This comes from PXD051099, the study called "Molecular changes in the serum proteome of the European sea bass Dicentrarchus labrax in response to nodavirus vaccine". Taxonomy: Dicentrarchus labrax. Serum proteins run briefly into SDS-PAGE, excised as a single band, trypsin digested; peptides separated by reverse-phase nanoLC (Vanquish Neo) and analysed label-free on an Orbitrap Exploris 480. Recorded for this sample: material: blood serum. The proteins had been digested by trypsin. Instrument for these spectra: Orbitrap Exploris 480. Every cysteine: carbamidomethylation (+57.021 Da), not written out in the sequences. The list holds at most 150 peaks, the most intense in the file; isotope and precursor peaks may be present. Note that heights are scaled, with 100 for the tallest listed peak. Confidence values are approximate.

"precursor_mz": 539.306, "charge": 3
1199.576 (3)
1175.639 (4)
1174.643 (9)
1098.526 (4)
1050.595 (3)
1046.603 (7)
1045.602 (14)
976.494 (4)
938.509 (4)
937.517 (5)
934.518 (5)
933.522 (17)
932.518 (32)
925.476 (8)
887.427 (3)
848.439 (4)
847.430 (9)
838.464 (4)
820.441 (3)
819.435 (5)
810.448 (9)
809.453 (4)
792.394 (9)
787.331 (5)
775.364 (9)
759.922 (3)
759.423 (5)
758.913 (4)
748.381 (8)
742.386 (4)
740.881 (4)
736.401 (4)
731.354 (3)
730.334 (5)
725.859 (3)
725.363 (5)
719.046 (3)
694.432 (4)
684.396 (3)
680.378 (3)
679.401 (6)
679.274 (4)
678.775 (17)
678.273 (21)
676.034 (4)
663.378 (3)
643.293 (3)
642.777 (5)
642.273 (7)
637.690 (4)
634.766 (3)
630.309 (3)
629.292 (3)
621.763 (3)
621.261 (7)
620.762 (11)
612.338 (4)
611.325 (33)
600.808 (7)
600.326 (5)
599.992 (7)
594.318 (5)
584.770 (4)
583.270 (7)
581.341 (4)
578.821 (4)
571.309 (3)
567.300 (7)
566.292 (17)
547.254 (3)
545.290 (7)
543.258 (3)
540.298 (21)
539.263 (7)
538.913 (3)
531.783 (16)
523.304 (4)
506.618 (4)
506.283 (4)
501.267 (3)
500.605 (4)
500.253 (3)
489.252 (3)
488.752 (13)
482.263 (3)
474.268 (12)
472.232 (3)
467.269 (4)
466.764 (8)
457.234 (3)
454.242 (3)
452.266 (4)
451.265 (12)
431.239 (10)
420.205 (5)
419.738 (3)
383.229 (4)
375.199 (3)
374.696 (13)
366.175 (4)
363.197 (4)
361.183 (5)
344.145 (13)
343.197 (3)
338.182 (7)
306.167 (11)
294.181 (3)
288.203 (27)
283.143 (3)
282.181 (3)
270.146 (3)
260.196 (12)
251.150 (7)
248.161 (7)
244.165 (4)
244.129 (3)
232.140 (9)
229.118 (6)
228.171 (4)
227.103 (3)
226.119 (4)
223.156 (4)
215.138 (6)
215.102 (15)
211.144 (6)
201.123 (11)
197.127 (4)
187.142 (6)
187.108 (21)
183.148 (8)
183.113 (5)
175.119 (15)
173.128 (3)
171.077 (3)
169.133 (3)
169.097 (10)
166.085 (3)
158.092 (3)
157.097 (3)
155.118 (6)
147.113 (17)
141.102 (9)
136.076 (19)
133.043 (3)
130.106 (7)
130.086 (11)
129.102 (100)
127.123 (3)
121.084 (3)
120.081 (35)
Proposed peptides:
1. VKDVEILT[-18.0106]GLDLYR (prob. 90%)
Modifications: dehydration on T8
Chemical formula: C74H122N18O22
Intensity explained: 21%
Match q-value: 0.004
Measured neutral mass: 1614.896 Da
Order taken from the database: G9-L10
Interpreted peaks: 136.076 [Y immonium], 158.092 [y_1-NH3], 175.119 [y_1], 211.144 [b_2-NH3], 228.171 [b_2], 338.182 [y_2], 343.197 [b_3], 451.265 [y_3], 452.266 [y_3 isotope], 466.764 [y_8++], 467.269 [y_8++ isotope], 506.283 [y_13+++], 506.618 [y_13+++ isotope], 523.304 [y_9++], 566.292 [y_4], 567.300 [y_4 isotope], 571.309 [b_5], 578.821 [y_10-H2O++], 684.396 [b_6], 736.401 [y_6], 758.913 [y_13++], 819.435 [y_7], 820.441 [y_7 isotope], 932.518 [y_8], 933.522 [y_8 isotope], 934.518 [y_8 2nd isotope], 1045.602 [y_9], 1046.603 [y_9 isotope], 1174.643 [y_10], 1175.639 [y_10 isotope]